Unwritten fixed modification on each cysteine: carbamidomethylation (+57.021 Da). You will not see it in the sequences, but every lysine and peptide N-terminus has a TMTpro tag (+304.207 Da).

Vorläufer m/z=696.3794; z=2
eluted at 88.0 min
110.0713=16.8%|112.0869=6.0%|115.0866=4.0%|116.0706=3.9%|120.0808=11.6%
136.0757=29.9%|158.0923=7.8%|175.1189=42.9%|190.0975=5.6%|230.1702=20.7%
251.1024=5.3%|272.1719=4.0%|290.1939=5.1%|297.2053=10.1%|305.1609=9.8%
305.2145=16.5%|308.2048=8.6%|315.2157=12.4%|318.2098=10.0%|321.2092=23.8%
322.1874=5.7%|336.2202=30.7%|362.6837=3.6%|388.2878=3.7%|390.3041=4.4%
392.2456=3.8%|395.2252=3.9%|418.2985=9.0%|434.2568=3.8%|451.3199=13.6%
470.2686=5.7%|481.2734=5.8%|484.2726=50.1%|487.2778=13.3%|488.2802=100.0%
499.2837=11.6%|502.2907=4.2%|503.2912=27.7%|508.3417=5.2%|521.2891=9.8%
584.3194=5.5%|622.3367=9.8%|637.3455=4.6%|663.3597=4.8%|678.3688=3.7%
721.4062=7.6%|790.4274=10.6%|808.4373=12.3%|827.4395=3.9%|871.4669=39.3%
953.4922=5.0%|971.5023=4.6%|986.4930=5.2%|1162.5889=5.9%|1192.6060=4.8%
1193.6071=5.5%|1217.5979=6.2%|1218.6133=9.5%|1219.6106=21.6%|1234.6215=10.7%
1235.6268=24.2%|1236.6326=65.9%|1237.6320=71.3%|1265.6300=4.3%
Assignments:
imm R-NH3: 112.0869
imm F: 120.0808
imm Y: 136.0757
y1-NH3: 158.0923
y1: 175.1189
y2-NH3: 305.1609
tag ion: 305.2145
y2: 322.1874
b2: 521.2891
y4: 584.3194
b3: 622.3367
b4: 721.4062
b5-H2O: 790.4274
b5: 808.4373
y7: 871.4669
b6-H2O: 953.4922
b6: 971.5023
y8: 986.4930
Best hit: TDTVSYVFR [0.99]
Error: +1.8 ppm
Intensity explained: 26%
Protein: Obscurin (OBSCN, Q5VST9)
Protein's organism: Homo sapiens
Order not shown by the fragments: none

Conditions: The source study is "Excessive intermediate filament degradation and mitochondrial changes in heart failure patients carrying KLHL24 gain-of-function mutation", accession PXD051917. Species sampled: Homo sapiens. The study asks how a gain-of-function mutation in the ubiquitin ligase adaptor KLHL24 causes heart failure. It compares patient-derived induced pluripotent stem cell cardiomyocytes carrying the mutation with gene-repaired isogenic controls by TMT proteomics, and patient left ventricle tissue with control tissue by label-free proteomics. Proteins were proteolysed with trypsin. Spectra from Orbitrap Exploris 480, fragmentation method HCD.